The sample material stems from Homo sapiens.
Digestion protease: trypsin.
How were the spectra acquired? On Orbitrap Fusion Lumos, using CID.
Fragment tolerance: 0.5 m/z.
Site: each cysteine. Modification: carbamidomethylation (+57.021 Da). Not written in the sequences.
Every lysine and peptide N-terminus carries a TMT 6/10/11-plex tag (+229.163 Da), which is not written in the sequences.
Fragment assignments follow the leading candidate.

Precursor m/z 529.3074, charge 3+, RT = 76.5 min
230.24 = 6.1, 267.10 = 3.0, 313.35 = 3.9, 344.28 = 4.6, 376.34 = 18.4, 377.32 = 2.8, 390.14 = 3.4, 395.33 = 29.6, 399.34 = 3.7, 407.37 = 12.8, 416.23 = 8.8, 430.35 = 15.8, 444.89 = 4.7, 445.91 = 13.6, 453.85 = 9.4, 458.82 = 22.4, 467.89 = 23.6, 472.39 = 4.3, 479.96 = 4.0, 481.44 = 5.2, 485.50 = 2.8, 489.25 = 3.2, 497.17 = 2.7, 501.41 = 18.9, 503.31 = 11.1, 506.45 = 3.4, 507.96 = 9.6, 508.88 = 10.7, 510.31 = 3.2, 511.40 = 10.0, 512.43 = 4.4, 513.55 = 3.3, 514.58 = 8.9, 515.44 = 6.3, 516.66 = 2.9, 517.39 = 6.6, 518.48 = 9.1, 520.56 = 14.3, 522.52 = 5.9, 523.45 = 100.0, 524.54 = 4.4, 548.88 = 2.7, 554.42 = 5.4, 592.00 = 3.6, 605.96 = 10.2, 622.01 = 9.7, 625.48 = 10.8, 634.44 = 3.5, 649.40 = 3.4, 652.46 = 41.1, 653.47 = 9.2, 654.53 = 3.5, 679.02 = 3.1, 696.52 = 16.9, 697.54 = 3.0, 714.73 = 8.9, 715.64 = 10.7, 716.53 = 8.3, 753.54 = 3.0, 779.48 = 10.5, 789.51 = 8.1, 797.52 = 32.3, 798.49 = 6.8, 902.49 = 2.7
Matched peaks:
344.28  b1
376.34  y1
377.32  y1 isotope
395.33  y4 2+
399.34  b6 2+
445.91  y5 2+
458.82  b7-H2O 2+
467.89  b7 2+
481.44  y6 2+
507.96  y7-H2O 2+
523.45  y2
524.54  y2 isotope
554.42  b3
605.96  b9 2+
622.01  y9 2+
625.48  b4
634.44  y3-H2O
652.46  y3
653.47  y3 isotope
696.52  b5
697.54  b5 isotope
789.51  y4
797.52  b6
798.49  b6 isotope
Sequences that fit:
* NPLAATHEFK (prob. 0.99)
Elemental formula: C67[13C]8H118N16[15N]2O19; Calculated monoisotopic mass: 1584.9030 Da; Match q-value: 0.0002; From protein: Zinc finger CCCH domain-containing protein 7B (ZC3H7B, Q9UGR2); Protein positions: 413-422; Precursor neutral mass: 1584.900 Da